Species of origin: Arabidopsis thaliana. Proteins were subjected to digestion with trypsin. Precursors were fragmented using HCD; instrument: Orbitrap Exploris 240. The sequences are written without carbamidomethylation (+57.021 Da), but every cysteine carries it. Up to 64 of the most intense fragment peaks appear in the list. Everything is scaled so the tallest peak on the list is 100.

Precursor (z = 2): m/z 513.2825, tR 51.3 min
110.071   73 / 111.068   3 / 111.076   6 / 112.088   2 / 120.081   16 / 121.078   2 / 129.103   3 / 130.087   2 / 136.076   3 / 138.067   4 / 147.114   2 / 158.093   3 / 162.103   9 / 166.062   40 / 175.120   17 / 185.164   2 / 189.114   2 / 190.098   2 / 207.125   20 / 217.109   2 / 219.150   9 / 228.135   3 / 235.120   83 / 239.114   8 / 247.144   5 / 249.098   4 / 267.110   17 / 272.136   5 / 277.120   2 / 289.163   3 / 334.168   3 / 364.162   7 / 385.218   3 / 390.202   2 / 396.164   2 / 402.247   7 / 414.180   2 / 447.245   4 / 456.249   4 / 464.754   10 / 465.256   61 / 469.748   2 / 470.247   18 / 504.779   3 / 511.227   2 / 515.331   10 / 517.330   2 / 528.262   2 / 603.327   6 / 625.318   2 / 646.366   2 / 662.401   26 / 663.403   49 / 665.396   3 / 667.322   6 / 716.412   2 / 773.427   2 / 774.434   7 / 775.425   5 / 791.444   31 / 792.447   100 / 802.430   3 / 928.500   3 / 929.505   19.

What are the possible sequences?
PHEFILNR 99%

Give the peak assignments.
110.071  Imm-H
111.076  Imm-H 13C
112.088  Imm-R-NH3
120.081  Imm-F
158.093  y1-NH3+
175.120  y1+
207.125  a2+
217.109  b2-H2O+
228.135  int(LN)
235.120  b2+
239.114  int(HE-CO)
249.098  int(HE-H2O)
267.110  int(HE)
272.136  y2-NH3+
277.120  int(EF)
289.163  y2+
364.162  b3+
385.218  y3-NH3+
390.202  int(EFI)
396.164  int(HEF-H2O)
402.247  y3+
414.180  int(HEF)
464.754  y7++
511.227  b4+
515.331  y4+
662.401  y5+
773.427  y6-H2O+
791.444  y6+
928.500  y7+

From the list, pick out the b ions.
b2, b3 and b4.